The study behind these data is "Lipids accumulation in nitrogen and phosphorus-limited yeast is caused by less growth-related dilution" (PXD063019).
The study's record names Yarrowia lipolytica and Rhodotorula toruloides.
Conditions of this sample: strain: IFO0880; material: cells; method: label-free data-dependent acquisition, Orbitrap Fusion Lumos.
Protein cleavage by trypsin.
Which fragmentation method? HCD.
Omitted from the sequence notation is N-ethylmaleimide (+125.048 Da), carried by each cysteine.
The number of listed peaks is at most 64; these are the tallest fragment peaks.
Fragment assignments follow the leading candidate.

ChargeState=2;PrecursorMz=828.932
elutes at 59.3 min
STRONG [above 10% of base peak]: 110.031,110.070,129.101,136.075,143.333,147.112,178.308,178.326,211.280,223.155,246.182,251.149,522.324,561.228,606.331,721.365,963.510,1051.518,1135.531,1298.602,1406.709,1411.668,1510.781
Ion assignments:
imm H: 110.070
y1-H2O: 129.101
imm Y: 136.075
y1: 147.112
a2: 223.155
y2: 246.182
b2: 251.149
y4: 522.324
b5: 606.331
b6: 721.365
y9: 1051.518
b10: 1135.531
b11: 1298.602
y12: 1406.709
b12: 1411.668
b13: 1510.781
Plausible peptides:
#1 HLNQLDEGVEYIVK (confident, 99%)
Modified residues: none | Molecular formula: C74H117N19O24 | Calculated monoisotopic mass: 1655.8519 Da | Precursor neutral mass: 1655.849 Da | Order not fixed by the main ion series: H1-L2, N3-L5, E7-E10